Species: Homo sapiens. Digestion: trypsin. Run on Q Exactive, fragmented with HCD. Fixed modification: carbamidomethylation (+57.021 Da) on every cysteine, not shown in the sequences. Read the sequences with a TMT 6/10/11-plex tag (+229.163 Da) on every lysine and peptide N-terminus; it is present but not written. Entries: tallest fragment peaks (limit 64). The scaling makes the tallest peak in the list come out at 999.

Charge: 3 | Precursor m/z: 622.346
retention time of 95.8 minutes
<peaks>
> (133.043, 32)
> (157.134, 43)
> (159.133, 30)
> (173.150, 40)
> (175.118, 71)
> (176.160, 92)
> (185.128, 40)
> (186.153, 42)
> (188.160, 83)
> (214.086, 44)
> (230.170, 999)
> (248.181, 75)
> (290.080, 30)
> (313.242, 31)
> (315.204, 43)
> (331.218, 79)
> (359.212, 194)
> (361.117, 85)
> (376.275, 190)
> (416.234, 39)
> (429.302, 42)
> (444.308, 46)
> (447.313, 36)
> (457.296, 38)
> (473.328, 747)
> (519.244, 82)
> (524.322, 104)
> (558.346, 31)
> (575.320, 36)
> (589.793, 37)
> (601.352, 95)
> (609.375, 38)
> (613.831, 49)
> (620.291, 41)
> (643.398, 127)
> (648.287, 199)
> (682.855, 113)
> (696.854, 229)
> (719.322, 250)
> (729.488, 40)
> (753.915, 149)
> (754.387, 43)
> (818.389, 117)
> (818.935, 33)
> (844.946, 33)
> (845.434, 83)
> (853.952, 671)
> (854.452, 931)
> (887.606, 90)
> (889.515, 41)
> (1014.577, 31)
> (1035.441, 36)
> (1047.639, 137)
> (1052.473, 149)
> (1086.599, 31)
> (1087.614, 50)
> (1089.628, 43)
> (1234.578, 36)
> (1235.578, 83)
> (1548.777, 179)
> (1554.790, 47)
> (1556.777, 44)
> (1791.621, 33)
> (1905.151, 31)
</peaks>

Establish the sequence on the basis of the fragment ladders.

A precursor at m/z 622.346 with charge 3+ means a neutral mass of 1864.016 Da.

y series, C-terminal end first, starting from the mass of water plus a proton (19.018):
y1 376.275: +357.257 = K(+229.16)
y2 473.328: +97.053 = P
y4 887.606: +414.278 = a gap consistent with G + K(+229.16)
y5 1047.639: +160.033 = C(+57.02)
From the end of the y ladder to the whole peptide (MH+): 817.38 = a gap of unknown composition

b ions: N-terminus first, starting mass one proton (1.007):
b1 359.212: +358.205 = E with the terminal +229.16
b2 519.244: +160.032 = C(+57.02)
b3 648.287: +129.043 = E
b4 719.322: +71.035 = A
b5 818.389: +99.067 = V
b7 1035.441: +217.052 = a gap consistent with C(+57.02) + G
MH+ minus water minus the last b ion: 811.57 = a gap of unknown composition

From b 1035.441, y 887.606 and the neutral mass: 57.02 = G
From b 1035.441, y 473.328 and the neutral mass: 357.26 = K(+229.16)

Match = ECEAVCGKPK, mass (calc.) = 1864.016 Da.

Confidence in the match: almost certain, 99%
Peak labels: 376.275 y1; 473.328 y2; 887.606 y4; 444.308 y4²⁺; 1047.639 y5; 524.322 y5²⁺; 609.375 y7²⁺; 753.915 y9²⁺; 359.212 b1; 519.244 b2; 648.287 b3; 719.322 b4; 818.389 b5; 1035.441 b7; 696.854 b8²⁺; 331.218 a1; 620.291 a3; 361.117 CEA internal; 575.320 CGK internal; 133.043 imm C(cam); 230.170 intact tag